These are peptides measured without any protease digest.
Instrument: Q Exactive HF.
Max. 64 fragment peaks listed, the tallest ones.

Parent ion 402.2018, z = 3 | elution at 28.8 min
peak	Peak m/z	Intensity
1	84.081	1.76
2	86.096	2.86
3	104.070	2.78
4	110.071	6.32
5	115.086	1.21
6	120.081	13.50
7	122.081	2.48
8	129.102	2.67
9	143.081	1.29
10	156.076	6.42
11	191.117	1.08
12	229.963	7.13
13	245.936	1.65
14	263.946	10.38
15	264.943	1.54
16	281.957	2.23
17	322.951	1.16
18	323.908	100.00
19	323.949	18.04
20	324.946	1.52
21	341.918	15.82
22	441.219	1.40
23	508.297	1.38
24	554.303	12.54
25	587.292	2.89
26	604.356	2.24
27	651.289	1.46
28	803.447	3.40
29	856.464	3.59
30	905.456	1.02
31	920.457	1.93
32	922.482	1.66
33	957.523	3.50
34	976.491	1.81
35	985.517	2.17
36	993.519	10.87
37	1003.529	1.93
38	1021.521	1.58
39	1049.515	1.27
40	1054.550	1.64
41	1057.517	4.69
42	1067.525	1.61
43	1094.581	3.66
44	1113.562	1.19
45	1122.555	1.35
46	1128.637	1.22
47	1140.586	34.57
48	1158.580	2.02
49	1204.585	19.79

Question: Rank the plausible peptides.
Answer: {"FARM[Oxidation]ELREH": "very strong"}

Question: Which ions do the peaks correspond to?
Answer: 1204.585 [parent], 120.081 [imm(F)], 554.303 [y4], 993.519 [y8-CH4SO], 156.076 [y1], 110.071 [imm(H)], 1057.517 [y8], 587.292 [b5-CH4SO], 86.096 [imm(L/I)], 985.517 [b8-CH4SO], 922.482 [y7-CH4SO], 1021.521 [a8], 651.289 [b5], 441.219 [y3], 1049.515 [b8], 191.117 [a2]

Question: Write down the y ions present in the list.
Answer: y1, y3, y4 and y8.

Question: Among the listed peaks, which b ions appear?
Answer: b5 and b8.